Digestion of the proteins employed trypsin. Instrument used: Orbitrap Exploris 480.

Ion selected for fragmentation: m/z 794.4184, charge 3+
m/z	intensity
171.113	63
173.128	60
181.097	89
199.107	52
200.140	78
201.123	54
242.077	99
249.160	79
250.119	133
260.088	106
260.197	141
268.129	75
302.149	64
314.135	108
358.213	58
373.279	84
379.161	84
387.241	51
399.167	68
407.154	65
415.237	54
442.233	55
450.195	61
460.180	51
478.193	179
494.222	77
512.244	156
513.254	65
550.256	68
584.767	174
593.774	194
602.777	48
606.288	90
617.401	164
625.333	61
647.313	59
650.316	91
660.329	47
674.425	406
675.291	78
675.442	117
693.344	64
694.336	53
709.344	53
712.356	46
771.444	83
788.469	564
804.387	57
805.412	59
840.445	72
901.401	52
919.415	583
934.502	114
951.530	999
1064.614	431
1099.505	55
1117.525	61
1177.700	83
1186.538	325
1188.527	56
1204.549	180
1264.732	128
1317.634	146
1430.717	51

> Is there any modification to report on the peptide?
No, none to report.

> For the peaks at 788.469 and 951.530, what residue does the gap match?
The gap amounts to 163.061; the matching residue is tyrosine (Y) at residue mass 163.063.

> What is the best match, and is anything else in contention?
GSDFAKPTDPTSLLYNGPFLLK
Est. probability: 99%

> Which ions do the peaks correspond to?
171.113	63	int(PT-28)
173.128	60	int(SL-28)
181.097	89	int(PT-18)
199.107	52	int(PT)
200.140	78	int(AK)
201.123	54	int(SL)
242.077	99	b3-18
249.160	79	?
250.119	133	?
260.088	106	b3
260.197	141	y2
268.129	75	?
302.149	64	int(GPF)
314.135	108	int(PTD)
358.213	58	int(PFL)
373.279	84	y3
379.161	84	a4
387.241	51	?
399.167	68	?
407.154	65	b4
415.237	54	int(GPFL)
442.233	55	int(KPTD)
450.195	61	a5
460.180	51	b5-18
478.193	179	b5
494.222	77	?
512.244	156	?
513.254	65	?
550.256	68	b11-18^2
584.767	174	?
593.774	194	b12-18^2
602.777	48	b12^2
606.288	90	b6
617.401	164	y5
625.333	61	?
647.313	59	?
650.316	91	b13-18^2
660.329	47	?
674.425	406	y6
675.291	78	?
675.442	117	?
693.344	64	?
694.336	53	?
709.344	53	?
712.356	46	?
771.444	83	y7-17
788.469	564	y7
804.387	57	b8
805.412	59	?
840.445	72	?
901.401	52	b9-18
919.415	583	b9
934.502	114	y8-17
951.530	999	y8
1064.614	431	y9
1099.505	55	b11-18
1117.525	61	b11
1177.700	83	y10
1186.538	325	b12-18
1188.527	56	?
1204.549	180	b12
1264.732	128	y11
1317.634	146	b13
1430.717	51	b14

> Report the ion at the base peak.
Identity of m/z 951.530: y8 - the last 8 residues (YNGPFLLK), charge 1+.

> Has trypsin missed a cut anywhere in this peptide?
None were missed.